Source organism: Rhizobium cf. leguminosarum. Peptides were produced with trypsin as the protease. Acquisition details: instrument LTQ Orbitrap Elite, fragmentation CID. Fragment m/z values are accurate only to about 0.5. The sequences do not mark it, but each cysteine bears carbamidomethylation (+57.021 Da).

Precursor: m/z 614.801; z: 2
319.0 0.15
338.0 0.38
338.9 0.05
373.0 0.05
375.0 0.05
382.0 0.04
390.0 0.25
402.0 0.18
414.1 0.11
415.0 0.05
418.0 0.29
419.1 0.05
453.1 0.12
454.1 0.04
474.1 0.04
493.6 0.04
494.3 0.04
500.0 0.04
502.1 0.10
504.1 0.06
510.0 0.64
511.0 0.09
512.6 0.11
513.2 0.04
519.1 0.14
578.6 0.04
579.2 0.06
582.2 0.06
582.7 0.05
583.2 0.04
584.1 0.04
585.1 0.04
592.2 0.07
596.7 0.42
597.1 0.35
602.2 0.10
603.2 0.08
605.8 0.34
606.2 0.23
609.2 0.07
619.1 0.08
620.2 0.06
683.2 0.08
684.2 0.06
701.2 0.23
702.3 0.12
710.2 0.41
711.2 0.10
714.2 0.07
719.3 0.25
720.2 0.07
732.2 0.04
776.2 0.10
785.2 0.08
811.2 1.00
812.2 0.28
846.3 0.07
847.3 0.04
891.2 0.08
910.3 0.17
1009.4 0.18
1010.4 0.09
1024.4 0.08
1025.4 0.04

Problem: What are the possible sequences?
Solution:
1) GFNVTTVGDYR [99%]

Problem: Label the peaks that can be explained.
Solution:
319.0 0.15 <b3>
338.0 0.38 <y2>
338.9 0.05 <n/a>
373.0 0.05 <n/a>
375.0 0.05 <n/a>
382.0 0.04 <n/a>
390.0 0.25 <a4>
402.0 0.18 <n/a>
414.1 0.11 <n/a>
415.0 0.05 <n/a>
418.0 0.29 <b4>
419.1 0.05 <b4 13C>
453.1 0.12 <y3>
454.1 0.04 <y3 13C>
474.1 0.04 <n/a>
493.6 0.04 <n/a>
494.3 0.04 <n/a>
500.0 0.04 <n/a>
502.1 0.10 <b5-NH3>
504.1 0.06 <n/a>
510.0 0.64 <y4>
511.0 0.09 <y4 13C>
512.6 0.11 <y9^2>
513.2 0.04 <n/a>
519.1 0.14 <b5>
578.6 0.04 <n/a>
579.2 0.06 <n/a>
582.2 0.06 <n/a>
582.7 0.05 <n/a>
583.2 0.04 <n/a>
584.1 0.04 <n/a>
585.1 0.04 <n/a>
592.2 0.07 <n/a>
596.7 0.42 <n/a>
597.1 0.35 <n/a>
602.2 0.10 <b6-H2O>
603.2 0.08 <n/a>
605.8 0.34 <p-H2O^2>
606.2 0.23 <n/a>
609.2 0.07 <y5>
619.1 0.08 <n/a>
620.2 0.06 <b6>
683.2 0.08 <n/a>
684.2 0.06 <n/a>
701.2 0.23 <b7-H2O>
702.3 0.12 <b7-H2O 13C>
710.2 0.41 <y6>
711.2 0.10 <y6 13C>
714.2 0.07 <n/a>
719.3 0.25 <b7>
720.2 0.07 <b7 13C>
732.2 0.04 <n/a>
776.2 0.10 <b8>
785.2 0.08 <n/a>
811.2 1.00 <y7>
812.2 0.28 <y7 13C>
846.3 0.07 <n/a>
847.3 0.04 <n/a>
891.2 0.08 <b9>
910.3 0.17 <y8>
1009.4 0.18 <n/a>
1010.4 0.09 <n/a>
1024.4 0.08 <y9>
1025.4 0.04 <y9 13C>

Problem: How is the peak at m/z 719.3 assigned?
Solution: m/z 719.3 represents b7, namely the first 7 residues (GFNVTTV), charge 1+.

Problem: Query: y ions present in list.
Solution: y2, y3, y4, y5, y6, y7, y8 and y9.

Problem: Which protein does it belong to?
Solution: TonB-dependent siderophore receptor (HFO42_26990, A0AAJ1EGS3, Rhizobium leguminosarum), residues 135 to 145 (not unique: other genes encoding it, 5).